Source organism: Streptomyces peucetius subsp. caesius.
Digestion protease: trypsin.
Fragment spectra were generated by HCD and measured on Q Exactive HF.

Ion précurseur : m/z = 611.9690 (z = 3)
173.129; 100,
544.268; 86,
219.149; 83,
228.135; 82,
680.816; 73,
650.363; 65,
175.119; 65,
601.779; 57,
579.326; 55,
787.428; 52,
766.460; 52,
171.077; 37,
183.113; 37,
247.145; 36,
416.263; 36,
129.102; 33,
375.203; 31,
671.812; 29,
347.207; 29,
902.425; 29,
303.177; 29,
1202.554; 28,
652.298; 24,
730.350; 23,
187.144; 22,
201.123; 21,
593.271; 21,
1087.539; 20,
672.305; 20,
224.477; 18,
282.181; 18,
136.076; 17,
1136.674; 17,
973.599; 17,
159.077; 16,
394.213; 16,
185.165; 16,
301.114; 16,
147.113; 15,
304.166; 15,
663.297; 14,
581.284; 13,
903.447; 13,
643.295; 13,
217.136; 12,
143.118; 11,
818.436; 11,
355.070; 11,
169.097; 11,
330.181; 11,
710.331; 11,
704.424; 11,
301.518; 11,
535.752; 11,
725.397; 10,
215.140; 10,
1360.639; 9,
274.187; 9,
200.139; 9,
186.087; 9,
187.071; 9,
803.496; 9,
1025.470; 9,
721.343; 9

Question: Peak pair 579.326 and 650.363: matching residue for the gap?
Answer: The gap is 71.037, which matches alanine (A), residue mass 71.037.

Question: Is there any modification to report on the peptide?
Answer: Yes. What should be reported: deamidation on N8.

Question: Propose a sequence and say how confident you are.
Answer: AGVFVGTN(+0.98)GQDHAYLQR
P(correct): 99%
Alternative assignments: nothing close

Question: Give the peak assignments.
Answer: imm. Y = 136.08 | internal-GT = 159.08 | y1 = 175.12 | internal-GQ = 186.09 | a3 = 200.14 | internal-VF-CO = 219.15 | b3 = 228.14 | internal-VF = 247.15 | internal-N(+0.98)GQ = 301.11 | y2 = 303.18 | internal-GVF = 304.17 | a4 = 347.21 | b4 = 375.20 | y6++ = 394.21 | y3 = 416.26 | y9-NH3++ = 535.75 | y9++ = 544.27 | y4 = 579.33 | y10-NH3++ = 593.27 | y10++ = 601.78 | y11-H2O++ = 643.30 | y5 = 650.36 | y12-H2O++ = 671.81 | y12-NH3++ = 672.31 | y12++ = 680.82 | y13-H2O++ = 721.34 | y13++ = 730.35 | y6 = 787.43 | y9 = 1087.54 | y10 = 1202.55

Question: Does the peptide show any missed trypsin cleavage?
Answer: Missed cleavages: none.